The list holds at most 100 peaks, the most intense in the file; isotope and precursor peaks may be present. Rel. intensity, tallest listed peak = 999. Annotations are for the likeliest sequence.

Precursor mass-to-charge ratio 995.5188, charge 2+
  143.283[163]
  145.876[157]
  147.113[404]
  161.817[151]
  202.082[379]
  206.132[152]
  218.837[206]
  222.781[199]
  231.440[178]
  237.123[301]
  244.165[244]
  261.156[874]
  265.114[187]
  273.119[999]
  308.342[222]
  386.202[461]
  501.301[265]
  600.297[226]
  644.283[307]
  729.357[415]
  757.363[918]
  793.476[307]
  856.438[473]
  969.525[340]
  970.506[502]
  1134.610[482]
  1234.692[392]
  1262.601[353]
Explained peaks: b6 at 757.363, y2 at 261.156, y10 at 1134.610, b7 at 856.438, y1 at 147.113, b8 at 969.525, b5 at 644.283, a2 at 237.123, b2 at 265.114
Match: TYQNHLVLDGINFTLNK [good, 90%]
Modified residues: none | Monoisotopic mass: 1989.0320 Da | Share of listed intensity explained: 42% | Cleavages seen: 7 of 16 | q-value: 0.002 | Observed mass: 1989.023 Da

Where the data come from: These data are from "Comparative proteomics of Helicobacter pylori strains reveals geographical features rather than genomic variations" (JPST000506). The sample: organism: Helicobacter pylori. Digestion protease: trypsin.